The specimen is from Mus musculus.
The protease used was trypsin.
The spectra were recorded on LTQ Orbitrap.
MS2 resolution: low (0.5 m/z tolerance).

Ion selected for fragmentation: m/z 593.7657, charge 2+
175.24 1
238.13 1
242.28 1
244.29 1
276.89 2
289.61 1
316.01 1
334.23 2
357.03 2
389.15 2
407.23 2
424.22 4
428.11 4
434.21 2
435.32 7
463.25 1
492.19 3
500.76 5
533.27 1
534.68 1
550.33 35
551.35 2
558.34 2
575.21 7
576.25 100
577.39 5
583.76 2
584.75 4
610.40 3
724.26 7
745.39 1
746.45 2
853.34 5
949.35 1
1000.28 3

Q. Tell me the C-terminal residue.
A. R = arginine.

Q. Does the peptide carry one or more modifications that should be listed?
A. Yes. Reportable: a heavy SILAC label on R10.

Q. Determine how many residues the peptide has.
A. A total of 10 residues.

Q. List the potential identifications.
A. DAFENGEWGR[Label:13C(6)]
Assignment confidence: 99%

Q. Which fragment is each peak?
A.
a4: 435.32
y6: 724.26
y7: 853.34
y8²⁺: 500.76
y3: 424.22
precursor-H2O²⁺: 584.75
y8: 1000.28
y5: 610.40
b3: 334.23

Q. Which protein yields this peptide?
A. Mitochondrial 10-formyltetrahydrofolate dehydrogenase (Aldh1l2, Q8K009), residues 491 to 500.

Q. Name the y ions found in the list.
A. y3, y5, y6, y7 and y8.